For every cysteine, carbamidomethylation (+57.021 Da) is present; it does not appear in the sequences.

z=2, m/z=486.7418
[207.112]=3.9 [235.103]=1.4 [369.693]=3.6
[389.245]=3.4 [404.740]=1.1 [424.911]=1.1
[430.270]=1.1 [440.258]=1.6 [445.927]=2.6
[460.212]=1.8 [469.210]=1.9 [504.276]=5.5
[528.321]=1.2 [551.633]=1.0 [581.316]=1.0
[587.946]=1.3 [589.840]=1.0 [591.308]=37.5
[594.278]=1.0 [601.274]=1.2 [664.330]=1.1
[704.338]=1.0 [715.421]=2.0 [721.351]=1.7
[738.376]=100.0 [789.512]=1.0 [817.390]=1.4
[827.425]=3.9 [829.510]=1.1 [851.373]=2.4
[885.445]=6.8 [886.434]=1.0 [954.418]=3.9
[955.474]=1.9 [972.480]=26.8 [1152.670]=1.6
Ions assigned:
a2 207.112
b2 235.103
y5^2+ 369.693
y2 389.245
b4 469.210
y3 504.276
y4 591.308
y5-NH3 721.351
y5 738.376
y6 885.445
parent 972.480
Ranked matches:
1) SFFSDK(hib)R (90%)
Modifications: hydroxyisobutyrylation on K6
Precursor error: -2.3 ppm
Backbone bonds with an ion: 5 of 6
From protein: Transmembrane emp24 domain-containing protein 7 (Tmed7, D3YZZ5)
Position in protein: 210-216

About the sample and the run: The sample was sourced from Mus musculus. Proteins were digested with trypsin. Spectra from timsTOF Pro. Multiply charged fragments may be listed at their singly charged m/z, since the data were charge-deconvoluted.